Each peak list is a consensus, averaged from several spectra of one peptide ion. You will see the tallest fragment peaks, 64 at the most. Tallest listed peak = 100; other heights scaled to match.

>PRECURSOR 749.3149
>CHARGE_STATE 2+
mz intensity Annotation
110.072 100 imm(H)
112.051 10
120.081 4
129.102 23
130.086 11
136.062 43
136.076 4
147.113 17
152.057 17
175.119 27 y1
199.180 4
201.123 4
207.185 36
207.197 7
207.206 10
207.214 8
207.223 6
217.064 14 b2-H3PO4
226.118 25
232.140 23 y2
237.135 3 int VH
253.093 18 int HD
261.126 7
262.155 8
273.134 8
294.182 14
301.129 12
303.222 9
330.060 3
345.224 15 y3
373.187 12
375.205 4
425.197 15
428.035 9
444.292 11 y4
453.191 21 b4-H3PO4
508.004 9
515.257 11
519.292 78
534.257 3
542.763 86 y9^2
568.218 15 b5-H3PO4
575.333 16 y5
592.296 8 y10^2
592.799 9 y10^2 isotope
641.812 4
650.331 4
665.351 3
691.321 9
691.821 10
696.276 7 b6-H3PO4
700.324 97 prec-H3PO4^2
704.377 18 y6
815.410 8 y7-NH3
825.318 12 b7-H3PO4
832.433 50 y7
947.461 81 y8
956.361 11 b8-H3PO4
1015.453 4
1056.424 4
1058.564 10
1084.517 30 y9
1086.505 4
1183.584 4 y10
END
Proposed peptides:
1. M[+15.9949]S[+79.9663]VHDQEMVIGR, probability 0.99
Monoisotopic mass: 1496.6153 Da
Cleavages seen: 10 of 11
Order not shown by the fragments: M1-S2

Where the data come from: Taxon: Escherichia coli. For these spectra the fragmentation method was HCD.